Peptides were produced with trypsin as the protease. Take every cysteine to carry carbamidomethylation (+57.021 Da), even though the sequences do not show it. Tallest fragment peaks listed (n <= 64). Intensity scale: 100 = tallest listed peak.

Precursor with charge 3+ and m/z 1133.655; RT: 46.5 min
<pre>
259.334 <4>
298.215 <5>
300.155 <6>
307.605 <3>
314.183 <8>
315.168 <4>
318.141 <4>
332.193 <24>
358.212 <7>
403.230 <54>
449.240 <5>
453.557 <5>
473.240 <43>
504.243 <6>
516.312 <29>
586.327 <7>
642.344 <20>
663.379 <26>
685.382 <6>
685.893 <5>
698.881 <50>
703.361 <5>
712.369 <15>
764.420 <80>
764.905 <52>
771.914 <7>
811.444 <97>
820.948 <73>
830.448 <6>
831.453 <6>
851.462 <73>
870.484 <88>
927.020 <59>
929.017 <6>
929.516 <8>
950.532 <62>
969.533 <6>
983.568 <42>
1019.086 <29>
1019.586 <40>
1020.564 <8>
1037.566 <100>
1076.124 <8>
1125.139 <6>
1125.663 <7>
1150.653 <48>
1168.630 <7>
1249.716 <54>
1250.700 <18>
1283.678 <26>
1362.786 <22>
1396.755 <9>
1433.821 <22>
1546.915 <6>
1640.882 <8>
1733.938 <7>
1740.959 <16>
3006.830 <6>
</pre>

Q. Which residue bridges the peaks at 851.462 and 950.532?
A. Difference 99.070, in line with valine (V) (residue mass 99.068).

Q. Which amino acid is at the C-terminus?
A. Lysine (K)

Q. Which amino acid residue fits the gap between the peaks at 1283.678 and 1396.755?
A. Gap: 113.077 | Match: leucine or isoleucine (L/I) | Residue mass: 113.084

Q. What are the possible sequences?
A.
* RGDGLNVVPFIDIMLVLLAIVLSVSTFIAQGK (prob. 99%)

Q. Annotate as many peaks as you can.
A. 332.193 y3, 403.230 y4, 516.312 y5, 663.379 y6, 764.420 y7, 851.462 y8, 950.532 y9, 1037.566 y10, 1150.653 y11, 1249.716 y12, 1362.786 y13, 1433.821 y14, 1546.915 y15, 712.369 b7, 811.444 b8, 1168.630 b11, 1283.678 b12, 642.344 b12++, 1396.755 b13, 698.881 b13++, 1640.882 b15, 820.948 b15++, 870.484 b16++, 927.020 b17++, 983.568 b18++, 1019.086 b19++, 1125.139 b21++, 314.183 y3-H2O, 315.168 y3-NH3, 298.215 int(LLA), 358.212 int(PFI), 449.240 int(STFI), 473.240 int(PFID), 586.327 int(PFIDI), 1019.586 b19++ iso1

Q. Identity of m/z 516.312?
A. m/z 516.312: y5, the last 5 residues (IAQGK), charge 1+.